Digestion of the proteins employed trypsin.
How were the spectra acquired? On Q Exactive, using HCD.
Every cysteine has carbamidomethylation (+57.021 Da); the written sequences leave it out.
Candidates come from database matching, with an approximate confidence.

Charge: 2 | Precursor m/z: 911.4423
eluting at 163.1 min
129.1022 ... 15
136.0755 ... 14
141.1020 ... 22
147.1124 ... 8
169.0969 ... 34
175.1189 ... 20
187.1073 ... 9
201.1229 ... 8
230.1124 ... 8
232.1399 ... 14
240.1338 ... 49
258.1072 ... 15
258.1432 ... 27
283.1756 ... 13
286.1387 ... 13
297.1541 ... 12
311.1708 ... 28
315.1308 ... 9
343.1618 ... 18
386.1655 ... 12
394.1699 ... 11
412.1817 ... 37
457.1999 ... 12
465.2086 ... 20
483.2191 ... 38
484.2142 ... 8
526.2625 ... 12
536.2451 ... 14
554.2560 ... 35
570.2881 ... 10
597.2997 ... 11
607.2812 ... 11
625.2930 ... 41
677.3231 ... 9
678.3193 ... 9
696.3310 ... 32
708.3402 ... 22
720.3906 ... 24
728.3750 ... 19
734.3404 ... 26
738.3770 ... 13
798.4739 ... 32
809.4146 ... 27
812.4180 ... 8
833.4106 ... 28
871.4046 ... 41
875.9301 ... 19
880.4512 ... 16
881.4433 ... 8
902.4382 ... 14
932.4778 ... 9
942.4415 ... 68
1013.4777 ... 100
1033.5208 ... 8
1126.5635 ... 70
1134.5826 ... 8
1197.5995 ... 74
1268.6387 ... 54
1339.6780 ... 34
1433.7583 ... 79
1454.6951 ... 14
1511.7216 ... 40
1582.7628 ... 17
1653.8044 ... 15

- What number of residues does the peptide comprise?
  The peptide has 19 residues.

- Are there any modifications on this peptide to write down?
  The answer is no.

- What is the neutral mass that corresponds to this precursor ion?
  1820.870 Da [(m/z − 1.00728) × 2].

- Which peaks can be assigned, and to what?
  immonium Y (136.0755), a2 (141.1020), b2 (169.0969), y1 (175.1189), y2 (232.1399), b3 (240.1338), int. DAA (258.1072), a4 (283.1756), int. PAAG (297.1541), b4 (311.1708), int. AAGD (315.1308), int. PAAGD (412.1817), b6-H2O (465.2086), b6 (483.2191), a7 (526.2625), b7-H2O (536.2451), b7 (554.2560), a8 (597.2997), b8-H2O (607.2812), b8 (625.2930), b9-H2O (678.3193), b9 (696.3310), y6 (708.3402), b10 (809.4146), y7 (871.4046), y18 2+ (875.9301), b11 (880.4512), p-H2O 2+ (902.4382), y8 (942.4415), y9 (1013.4777), y10 (1126.5635), y11 (1197.5995), y12 (1268.6387), y13 (1339.6780), y14 (1454.6951), y15 (1511.7216), y16 (1582.7628), y17 (1653.8044)

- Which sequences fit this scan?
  {"APAAGDAAALAAYNNTFGR": "90%"}